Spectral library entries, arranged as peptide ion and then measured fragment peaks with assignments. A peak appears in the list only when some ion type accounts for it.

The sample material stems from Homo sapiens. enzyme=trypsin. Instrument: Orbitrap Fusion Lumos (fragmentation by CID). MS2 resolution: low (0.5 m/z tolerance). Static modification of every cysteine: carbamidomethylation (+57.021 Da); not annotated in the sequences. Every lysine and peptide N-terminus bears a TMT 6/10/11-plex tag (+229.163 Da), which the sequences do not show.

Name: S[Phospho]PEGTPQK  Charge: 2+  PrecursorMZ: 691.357
682.3;100 (prec-18^2+)
985.5;51 (y7)
601.4;25 (y3)
397.2;21 (b1)
763.4;11 (b5-18)
759.4;10 (y5)
623.2;7 (b3)
967.5;7 (y7-18)
376.3;4 (y1)
702.3;3 (y4)
680.3;3 (b4)
525.2;2 (b3-98)
741.4;2 (y5-18)
1006.4;2 (b7)
624.4;2 (b3 isotope)
602.3;2 (y3 isotope)
Probability correct: 99%

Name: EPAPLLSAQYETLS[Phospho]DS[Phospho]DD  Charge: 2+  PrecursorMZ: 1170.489
1642.9;100 (b13)
1428.9;94 (b11)
1299.8;76 (b10)
850.5;75 (b6)
1136.6;60 (b9)
1490.5;50 (y12)
1008.5;44 (b8)
1137.7;44 (b9 isotope)
1813.6;39 (y15)
737.3;38 (b5)
527.3;35 (b3)
912.2;35 (y7)
1529.9;35 (b12)
937.6;31 (b7)
814.1;30 (y7-98)
1041.2;30 (y8)
600.1;28 (y5-98)
1204.2;26 (y9)
698.1;23 (y5)
1603.5;21 (y13)
1981.5;21 (y17)
1106.2;17 (y9-98)
1332.4;17 (y10)
1403.3;17 (y11)
1392.5;16 (y12-98)
943.1;14 (y8-98)
713.2;12 (y6-98)
359.2;12 (b1)
1715.7;10 (y15-98)
1234.5;10 (y10-98)
1624.9;9 (b13-18)
1505.5;9 (y13-98)
1604.6;8 (y13 isotope)
1814.5;8 (y15 isotope)
811.1;8 (y6)
Probability correct: 99%